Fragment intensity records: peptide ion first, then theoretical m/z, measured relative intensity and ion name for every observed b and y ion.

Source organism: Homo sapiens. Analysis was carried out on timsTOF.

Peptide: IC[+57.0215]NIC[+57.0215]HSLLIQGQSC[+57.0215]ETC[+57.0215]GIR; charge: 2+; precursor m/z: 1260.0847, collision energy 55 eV
501.249(72.85) (b4)
661.280(100.00) (b5)
798.339(33.33) (b6)
982.408(14.82) (y8)
998.455(41.97) (b8)
1167.488(48.14) (y10)
1521.715(58.01) (y13)

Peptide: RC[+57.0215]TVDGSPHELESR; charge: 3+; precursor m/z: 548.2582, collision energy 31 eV
385.693(43.31) (y6^2+)
434.220(50.68) (y7^2+)
504.278(4.15) (y4)
505.727(100.00) (b9^2+)
506.246(46.09) (y9^2+)
517.255(18.43) (b4)
563.760(32.71) (y10^2+)
570.249(50.68) (b10^2+)
632.282(33.18) (b5)
633.320(32.25) (y5)
663.818(38.26) (y12^2+)
689.304(55.76) (b6)
770.379(46.09) (y6)
776.336(47.92) (b7)
867.432(19.81) (y7)

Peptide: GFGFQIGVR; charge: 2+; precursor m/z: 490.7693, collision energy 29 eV
262.119(50.00) (b3)
331.209(34.74) (y3)
444.293(55.91) (y4)
572.352(63.57) (y5)
719.420(15.26) (y6)
776.441(100.00) (y7)

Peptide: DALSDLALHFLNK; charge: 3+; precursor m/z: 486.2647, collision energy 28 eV
261.158(44.36) (y4^2+)
300.155(50.39) (b3)
374.240(67.68) (y3)
387.187(45.87) (b4)
421.748(37.60) (y7^2+)
478.290(69.19) (y8^2+)
521.308(67.68) (y4)
535.803(44.36) (y9^2+)
579.319(97.75) (y10^2+)
635.861(84.96) (y11^2+)
658.367(100.00) (y5)
671.380(48.12) (y12^2+)
771.451(73.68) (y6)
842.488(48.88) (y7)
955.572(38.35) (y8)
1070.599(26.32) (y9)
1157.631(31.57) (y10)

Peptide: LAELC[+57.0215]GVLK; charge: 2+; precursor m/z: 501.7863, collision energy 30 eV
260.197(16.77) (y2)
314.171(33.54) (b3)
359.265(22.86) (y3)
416.287(40.23) (y4)
427.255(17.99) (b4)
576.317(60.06) (y5)
587.286(26.83) (b5)
644.307(6.71) (b6)
689.401(67.97) (y6)
743.376(12.19) (b7)
818.444(86.28) (y7)
889.481(100.00) (y8)